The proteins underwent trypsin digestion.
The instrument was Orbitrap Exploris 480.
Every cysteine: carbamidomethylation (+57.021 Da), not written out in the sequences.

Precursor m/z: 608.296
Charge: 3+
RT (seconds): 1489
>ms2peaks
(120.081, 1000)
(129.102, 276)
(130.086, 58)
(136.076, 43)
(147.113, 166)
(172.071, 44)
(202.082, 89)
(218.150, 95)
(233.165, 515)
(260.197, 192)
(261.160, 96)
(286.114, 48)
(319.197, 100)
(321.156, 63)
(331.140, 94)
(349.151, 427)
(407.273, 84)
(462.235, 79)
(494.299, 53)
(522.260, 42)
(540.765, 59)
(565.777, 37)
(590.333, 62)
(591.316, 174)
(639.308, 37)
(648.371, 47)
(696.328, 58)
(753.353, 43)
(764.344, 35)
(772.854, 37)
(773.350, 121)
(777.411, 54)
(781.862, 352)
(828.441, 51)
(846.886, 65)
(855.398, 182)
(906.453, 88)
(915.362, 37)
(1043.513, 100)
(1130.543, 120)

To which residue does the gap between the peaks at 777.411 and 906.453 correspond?
The spacing of 129.042 matches glutamate (E), whose residue mass is 129.043.

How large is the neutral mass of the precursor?
In daltons, 1821.866, from (m/z − 1.00728) × 3.

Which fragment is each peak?
147.11 [y1 +K] | 218.15 [y2 +A] | 319.20 [y3 +T] | 648.37 [y6 +SNK] | 777.41 [y7 +E] | 906.45 [y8 +E] | 1043.51 [y9 +H] | 522.26 [y9++] | 1130.54 [y10 +S] | 565.78 [y10++] | 639.31 [y11++ +F] | 696.33 [y12++ +N] | 753.35 [y13++ +N] | 781.86 [y14++ +G] | 855.40 [y15++ +F] | 261.16 [b2 +LF] | 129.10 [y1-H2O] | 130.09 [y1-NH3] | 772.85 [y14-H2O++] | 773.35 [y14-NH3++] | 846.89 [y15-NH3++] | 233.17 [a2] | 172.07 [internal GN] | 202.08 [internal SN] | 286.11 [internal GNN] | 331.14 [internal NFS-H2O] | 349.15 [internal NFS] | 120.08 [imm. F]

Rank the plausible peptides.
* LFGNNFSHEESNKTAK	99%

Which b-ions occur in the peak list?
b2.

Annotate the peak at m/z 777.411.
m/z 777.411, ion y7, the last 7 residues (ESNKTAK), charge 1+.